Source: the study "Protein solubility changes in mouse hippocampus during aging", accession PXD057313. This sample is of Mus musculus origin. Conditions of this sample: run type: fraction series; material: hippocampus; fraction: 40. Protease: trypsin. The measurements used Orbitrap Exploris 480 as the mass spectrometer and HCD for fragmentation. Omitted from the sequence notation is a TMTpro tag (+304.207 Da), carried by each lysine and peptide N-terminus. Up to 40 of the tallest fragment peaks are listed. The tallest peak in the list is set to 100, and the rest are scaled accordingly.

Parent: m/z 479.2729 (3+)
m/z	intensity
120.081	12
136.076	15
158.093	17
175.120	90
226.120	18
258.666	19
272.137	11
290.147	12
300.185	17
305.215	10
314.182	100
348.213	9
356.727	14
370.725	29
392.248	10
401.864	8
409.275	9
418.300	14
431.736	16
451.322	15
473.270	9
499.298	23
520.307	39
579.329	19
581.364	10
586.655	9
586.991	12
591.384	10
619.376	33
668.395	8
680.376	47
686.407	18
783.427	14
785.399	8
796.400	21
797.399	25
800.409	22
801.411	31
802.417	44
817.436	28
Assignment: SQVHTLQYR
Confidence: 0.99
Mods: only the fixed ones; Formula: C57[13C]7H103N17[15N]2O18; Mass error: +4.5 ppm; Backbone bonds with an ion: 6 of 8; Species: Mus musculus; Observed mass: 1434.797 Da
Assigned peaks: imm. Y 136.076, y1-NH3 158.093, y1 175.120, intact tag 305.215, b1 392.248, precursor-H2O^3 473.270, b2 520.307, y4 579.329, a3 591.384, b3 619.376, y5 680.376, y6-NH3 800.409, y6 817.436